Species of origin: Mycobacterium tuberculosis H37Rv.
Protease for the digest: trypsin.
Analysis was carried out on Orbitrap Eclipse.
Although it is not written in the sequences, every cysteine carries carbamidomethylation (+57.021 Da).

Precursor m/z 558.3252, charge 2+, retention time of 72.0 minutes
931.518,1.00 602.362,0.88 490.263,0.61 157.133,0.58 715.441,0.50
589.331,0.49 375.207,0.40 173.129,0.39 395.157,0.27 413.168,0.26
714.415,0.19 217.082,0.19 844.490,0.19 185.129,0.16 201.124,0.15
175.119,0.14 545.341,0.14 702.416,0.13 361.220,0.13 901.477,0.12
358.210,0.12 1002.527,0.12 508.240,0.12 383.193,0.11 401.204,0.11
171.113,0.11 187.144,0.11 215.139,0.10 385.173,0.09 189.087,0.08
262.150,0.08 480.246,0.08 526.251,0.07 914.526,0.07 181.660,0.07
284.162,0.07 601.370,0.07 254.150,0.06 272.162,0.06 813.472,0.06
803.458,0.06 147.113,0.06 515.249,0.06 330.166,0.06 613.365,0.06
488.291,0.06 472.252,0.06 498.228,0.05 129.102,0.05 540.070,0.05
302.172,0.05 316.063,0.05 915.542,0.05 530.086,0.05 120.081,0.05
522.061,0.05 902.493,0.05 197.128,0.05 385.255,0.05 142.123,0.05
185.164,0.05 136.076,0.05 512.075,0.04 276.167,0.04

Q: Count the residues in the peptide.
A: Residues: 11.

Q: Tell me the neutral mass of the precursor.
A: 1114.636 Da [(m/z − 1.00728) × 2].

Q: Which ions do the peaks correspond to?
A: y1 (175.119) | y2 (276.167) | y5 (545.341) | y6 (602.362) | y7 (715.441) | y8 (844.490) | y9 (931.518) | b2 (185.129) | b3 (272.162) | b4 (401.204) | y3-NH3 (358.210) | b3-H2O (254.150) | b4-H2O (383.193) | a2 (157.133) | int IG (171.113) | int IS-CO (173.129) | int SE-CO (189.087) | int IS (201.124) | int SE (217.082)

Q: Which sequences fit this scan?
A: AISEIGGLVTR, probability 99%
Further peaks fit a co-eluting peptide: ITDNALIPMK, 2+, precursor 558.31. Ions: y1 (147.113) | b2 (215.139) | b3 (330.166) | y3 (375.207) | y4 (488.291) | b5 (515.249) | y5 (601.370) | y8 (901.477) | y9 (1002.527)